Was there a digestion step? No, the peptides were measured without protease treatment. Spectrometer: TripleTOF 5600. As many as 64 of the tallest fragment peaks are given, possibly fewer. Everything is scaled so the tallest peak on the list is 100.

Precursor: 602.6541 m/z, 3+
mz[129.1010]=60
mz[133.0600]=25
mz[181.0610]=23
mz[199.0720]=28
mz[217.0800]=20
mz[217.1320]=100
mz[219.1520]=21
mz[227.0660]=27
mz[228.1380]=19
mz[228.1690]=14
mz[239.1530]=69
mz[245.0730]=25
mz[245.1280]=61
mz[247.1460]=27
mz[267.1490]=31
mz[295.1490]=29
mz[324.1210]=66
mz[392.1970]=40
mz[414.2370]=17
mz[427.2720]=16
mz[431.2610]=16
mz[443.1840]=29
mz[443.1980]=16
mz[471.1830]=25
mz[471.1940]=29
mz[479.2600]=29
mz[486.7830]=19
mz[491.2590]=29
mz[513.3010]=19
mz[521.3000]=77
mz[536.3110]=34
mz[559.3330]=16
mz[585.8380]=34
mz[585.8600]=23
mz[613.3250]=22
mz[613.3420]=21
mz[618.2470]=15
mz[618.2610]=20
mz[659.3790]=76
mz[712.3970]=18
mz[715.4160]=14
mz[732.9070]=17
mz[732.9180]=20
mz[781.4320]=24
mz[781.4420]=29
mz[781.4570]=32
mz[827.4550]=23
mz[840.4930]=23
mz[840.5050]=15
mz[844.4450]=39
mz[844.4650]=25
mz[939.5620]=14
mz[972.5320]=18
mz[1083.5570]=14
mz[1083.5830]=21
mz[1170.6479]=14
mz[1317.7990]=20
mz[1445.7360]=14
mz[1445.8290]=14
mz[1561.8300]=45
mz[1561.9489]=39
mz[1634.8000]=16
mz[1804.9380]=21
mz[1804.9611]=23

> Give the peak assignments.
y_1: 133.0600
y_4: 431.2610
y_5: 559.3330
y_8: 844.4450
y_9: 972.5320
y_9 2+: 486.7830
y_10 2+: 536.3110
y_11: 1170.6479
y_11 2+: 585.8380
y_12: 1317.7990
y_12 2+: 659.3790
y_13 2+: 732.9180
y_14: 1561.8300
y_14 2+: 781.4420
y_14 3+: 521.3000
b_2: 245.0730
y_4-NH3: 414.2370
y_8-NH3: 827.4550
b_2-H2O: 227.0660
b_3-H2O: 324.1210
b_4-H2O: 471.1830
b_5-H2O: 618.2610
a_2: 217.0800
PFF internal: 392.1970
VQKA internal: 427.2720
PFFV internal: 491.2590

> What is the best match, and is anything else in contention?
* EDPFFVVKGEVQKAVN | very strong